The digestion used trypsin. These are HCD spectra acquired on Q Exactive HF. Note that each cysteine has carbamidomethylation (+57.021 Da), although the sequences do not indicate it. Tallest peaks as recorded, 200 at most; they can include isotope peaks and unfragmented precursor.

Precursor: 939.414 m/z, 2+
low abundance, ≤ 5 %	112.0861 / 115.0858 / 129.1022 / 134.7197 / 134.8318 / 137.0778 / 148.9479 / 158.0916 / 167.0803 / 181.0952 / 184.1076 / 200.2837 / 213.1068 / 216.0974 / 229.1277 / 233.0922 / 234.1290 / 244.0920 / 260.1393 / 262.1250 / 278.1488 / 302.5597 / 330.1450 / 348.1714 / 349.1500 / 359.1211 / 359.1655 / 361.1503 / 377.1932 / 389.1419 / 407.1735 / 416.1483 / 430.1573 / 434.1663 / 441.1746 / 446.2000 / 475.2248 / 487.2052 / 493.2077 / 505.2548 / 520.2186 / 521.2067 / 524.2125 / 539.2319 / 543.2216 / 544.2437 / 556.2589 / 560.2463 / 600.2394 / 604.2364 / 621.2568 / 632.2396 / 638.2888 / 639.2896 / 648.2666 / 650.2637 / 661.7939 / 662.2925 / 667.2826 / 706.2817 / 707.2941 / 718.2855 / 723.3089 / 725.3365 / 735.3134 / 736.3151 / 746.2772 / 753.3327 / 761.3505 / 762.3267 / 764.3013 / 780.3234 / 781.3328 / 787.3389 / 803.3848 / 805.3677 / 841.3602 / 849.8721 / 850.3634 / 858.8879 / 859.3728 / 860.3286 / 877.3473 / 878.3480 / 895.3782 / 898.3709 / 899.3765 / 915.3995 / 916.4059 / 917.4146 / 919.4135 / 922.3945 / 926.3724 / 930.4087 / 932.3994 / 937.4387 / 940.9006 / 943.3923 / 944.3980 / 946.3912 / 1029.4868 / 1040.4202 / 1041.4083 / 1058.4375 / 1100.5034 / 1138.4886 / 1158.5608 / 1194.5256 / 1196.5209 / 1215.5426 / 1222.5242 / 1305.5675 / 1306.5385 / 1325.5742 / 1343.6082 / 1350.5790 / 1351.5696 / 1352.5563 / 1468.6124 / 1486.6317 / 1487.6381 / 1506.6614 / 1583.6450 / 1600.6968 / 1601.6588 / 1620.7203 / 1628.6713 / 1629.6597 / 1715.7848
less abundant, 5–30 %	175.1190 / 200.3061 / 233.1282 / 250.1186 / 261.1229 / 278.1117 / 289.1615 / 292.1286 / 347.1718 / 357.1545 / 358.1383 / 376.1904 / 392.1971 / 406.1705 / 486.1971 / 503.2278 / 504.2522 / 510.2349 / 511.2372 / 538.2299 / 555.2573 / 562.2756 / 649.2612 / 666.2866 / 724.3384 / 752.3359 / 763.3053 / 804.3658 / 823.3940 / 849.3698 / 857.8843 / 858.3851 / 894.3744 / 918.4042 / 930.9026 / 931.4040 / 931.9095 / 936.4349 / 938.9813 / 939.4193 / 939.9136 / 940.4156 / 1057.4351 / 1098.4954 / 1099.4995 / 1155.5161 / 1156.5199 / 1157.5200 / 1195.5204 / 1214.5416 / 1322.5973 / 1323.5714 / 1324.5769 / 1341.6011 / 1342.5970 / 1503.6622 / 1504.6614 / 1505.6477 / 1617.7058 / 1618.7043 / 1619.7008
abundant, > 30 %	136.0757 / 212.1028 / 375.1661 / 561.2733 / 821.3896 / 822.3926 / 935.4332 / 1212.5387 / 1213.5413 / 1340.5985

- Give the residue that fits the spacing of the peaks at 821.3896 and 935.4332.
  For a gap of 114.0436, the match is asparagine (N), with residue mass 114.0429.

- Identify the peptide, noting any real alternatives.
  YPNYQGGYNPYGQSNR [99%]

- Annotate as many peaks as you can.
  - y7, 821.3896
- y11, 1212.5387
- y11 M+1, 1213.5413
- b3, 375.1661
- y12, 1340.5985
- internal PN, 212.1028
- y8, 935.4332
- y7 M+1, 822.3926
- imm. Y, 136.0757
- y5, 561.2733
- y12 M+1, 1341.6011
- b2, 261.1229
- y13, 1503.6622
- a4, 510.2349
- y10, 1155.5161
- y14, 1617.7058
- a2, 233.1282
- prec^2+, 939.4193
- prec^2+ M+1, 939.9136
- y13 M+1, 1504.6614
- y11 M+2, 1214.5416
- y14 M+1, 1618.7043
- y8 M+1, 936.4349
- b4, 538.2299
- internal PNYQ, 503.2278
- y12-NH3, 1323.5714
- y10 M+1, 1156.5199
- y3, 376.1904
- y15^2+, 857.8843
- prec^2+ M+2, 940.4156
- y9, 1098.4954
- y15^2+ M+1, 858.3851
- b5, 666.2866
- internal NY-CO, 250.1186
- y1, 175.1190
- y12 M+2, 1342.5970
- prec-NH3^2+, 930.9026
- y6, 724.3384
- b3-NH3, 358.1383
- y4, 504.2522
- y12-NH3 M+1, 1324.5769
- y7 M+2, 823.3940
- y7-NH3, 804.3658
- b9, 1057.4351
- y14 M+2, 1619.7008
- y15-NH3^2+, 849.3698
- y5 M+1, 562.2756
- prec-NH3^2+ M+1, 931.4040
- y9 M+1, 1099.4995
- b5-NH3, 649.2612
- a4 M+1, 511.2372
- a3, 347.1718
- internal NY, 278.1117
- b7-NH3, 763.3053
- y2, 289.1615
- y11-NH3, 1195.5204
- internal YQ, 292.1286
- b3-H2O, 357.1545
- y8-NH3, 918.4042
- internal NYQ, 406.1705
- y10 M+2, 1157.5200
- prec-NH3^2+ M+2, 931.9095
- y12-H2O, 1322.5973
- y13^2+, 752.3359
- b4 M+1, 539.2319
- b7, 780.3234
- y15^2+ M+2, 858.8879
- y15-NH3^2+ M+1, 849.8721
- b9 M+1, 1058.4375
- internal PN-CO, 184.1076
- b4-NH3, 521.2067
- y8 M+2, 937.4387
- y7-NH3 M+1, 805.3677
- y12-NH3 M+2, 1325.5742
- y11 M+3, 1215.5426
- b2 M+1, 262.1250
- a5, 638.2888
- y7-H2O, 803.3848
- internal PN M+1, 213.1068
- y5-NH3, 544.2437
- b4-H2O, 520.2186
- a2 M+1, 234.1290
- y8-H2O, 917.4146
- b8, 943.3923
- b8-NH3, 926.3724
- y11-NH3 M+1, 1196.5209
- internal PNYQG, 560.2463
- b7 M+1, 781.3328
- b5-NH3 M+1, 650.2637
- y6 M+1, 725.3365
- a8, 915.3995
- y8-NH3 M+1, 919.4135
- prec-H2O^2+, 930.4087
- y13-NH3, 1486.6317
- y12-NH3^2+, 662.2925
- imm. Y M+1, 137.0778
- b6-NH3, 706.2817
- internal NYQ M+1, 407.1735
- y10-NH3, 1138.4886
- y3 M+1, 377.1932
- y12-H2O^2+, 661.7939
- internal PYGQ, 446.2000
- b6, 723.3089
- y11-H2O, 1194.5256
- y9 M+2, 1100.5034
- a5 M+1, 639.2896
- internal QS, 216.0974
- y12 M+3, 1343.6082
- y13-NH3 M+1, 1487.6381
- y3-NH3, 359.1655
- y4 M+1, 505.2548
- imm. R-NH3, 112.0861
- internal YQG, 349.1500
- y1-NH3, 158.0916
- b8 M+1, 944.3980
- a8 M+1, 916.4059
- b7-H2O, 762.3267
- a3 M+1, 348.1714